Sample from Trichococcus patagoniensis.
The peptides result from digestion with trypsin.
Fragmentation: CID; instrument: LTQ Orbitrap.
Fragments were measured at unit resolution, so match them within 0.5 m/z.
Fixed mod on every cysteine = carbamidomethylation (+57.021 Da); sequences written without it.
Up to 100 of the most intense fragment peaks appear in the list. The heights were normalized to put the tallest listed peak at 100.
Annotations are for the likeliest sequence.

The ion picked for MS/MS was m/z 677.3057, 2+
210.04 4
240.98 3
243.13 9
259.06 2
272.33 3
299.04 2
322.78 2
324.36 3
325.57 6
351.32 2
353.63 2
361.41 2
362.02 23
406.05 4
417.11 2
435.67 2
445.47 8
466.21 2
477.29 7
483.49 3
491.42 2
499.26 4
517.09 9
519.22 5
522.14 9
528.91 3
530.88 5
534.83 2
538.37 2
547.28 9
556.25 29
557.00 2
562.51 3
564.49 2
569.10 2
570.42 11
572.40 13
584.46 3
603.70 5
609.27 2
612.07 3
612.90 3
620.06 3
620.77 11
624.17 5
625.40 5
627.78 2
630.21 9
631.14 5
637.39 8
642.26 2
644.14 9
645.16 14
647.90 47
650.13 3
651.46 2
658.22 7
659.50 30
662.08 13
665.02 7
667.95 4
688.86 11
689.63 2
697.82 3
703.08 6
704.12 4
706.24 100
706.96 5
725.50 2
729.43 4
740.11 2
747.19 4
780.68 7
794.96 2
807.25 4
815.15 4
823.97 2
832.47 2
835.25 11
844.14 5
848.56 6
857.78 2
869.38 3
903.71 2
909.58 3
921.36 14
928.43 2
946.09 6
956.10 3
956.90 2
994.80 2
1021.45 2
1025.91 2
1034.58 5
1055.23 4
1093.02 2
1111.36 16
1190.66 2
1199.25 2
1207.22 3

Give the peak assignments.
522.14 y4, 609.27 y5, 706.24 y6, 835.25 y7, 1111.36 y9, 556.25 y9++, 620.77 y10++, 243.13 b2, 519.22 b4, 547.28 y9-H2O++, 630.21 b5-H2O, 362.02 a3

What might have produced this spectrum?
IEM[Oxidation]EEPSNNFK
Conf.: 0.99
Other contenders: none in contention

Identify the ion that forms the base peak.
The ion at m/z 706.24 is y6, corresponding to the last 6 residues (PSNNFK), charge 1+.

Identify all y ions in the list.
y4, y5, y6, y7, y9 and y10.

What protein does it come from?
UDP-galactopyranose mutase (C8U37_10244, A0A2T5IQ39), residues 332 to 342.